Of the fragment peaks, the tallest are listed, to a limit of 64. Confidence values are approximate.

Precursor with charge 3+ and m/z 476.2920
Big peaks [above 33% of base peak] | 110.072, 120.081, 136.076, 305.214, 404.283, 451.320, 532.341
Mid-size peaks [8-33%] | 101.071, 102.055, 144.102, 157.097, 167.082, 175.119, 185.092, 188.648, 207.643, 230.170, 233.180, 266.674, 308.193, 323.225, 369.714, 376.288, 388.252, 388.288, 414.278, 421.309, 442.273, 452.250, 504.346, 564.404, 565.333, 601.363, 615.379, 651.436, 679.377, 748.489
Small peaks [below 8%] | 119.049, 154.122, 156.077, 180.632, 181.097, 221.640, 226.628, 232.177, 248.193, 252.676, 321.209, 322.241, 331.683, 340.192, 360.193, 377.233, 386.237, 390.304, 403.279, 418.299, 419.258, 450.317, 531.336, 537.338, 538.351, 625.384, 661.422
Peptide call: (+304.21)-VQM(+15.99)PSLK(+304.21)
Probability correct: 99%
Molecular formula: C51[13C]14H113N11[15N]4O17S; Monoisotopic mass: 1425.8511 Da; Mass error: +2.2 ppm; Matched intensity: 41%; Bond coverage: 6 of 6; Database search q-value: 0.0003; Neutral mass: 1425.854 Da; Order not fixed by the main ion series: none
Fragment assignments:
101.071	imm. Q
305.214	cleaved tag
376.288	a(1)
404.283	b(1)
451.320	y(1)
504.346	a(2)
532.341	b(2)
564.404	y(2)
615.379	b(3)-CH4SO
651.436	y(3)
679.377	b(3)
748.489	y(4)

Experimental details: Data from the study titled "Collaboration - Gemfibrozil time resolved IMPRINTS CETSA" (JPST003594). Source organism: Homo sapiens. Peptides were produced with trypsin as the protease. Fragmentation was carried out by HCD, with Q Exactive as the instrument.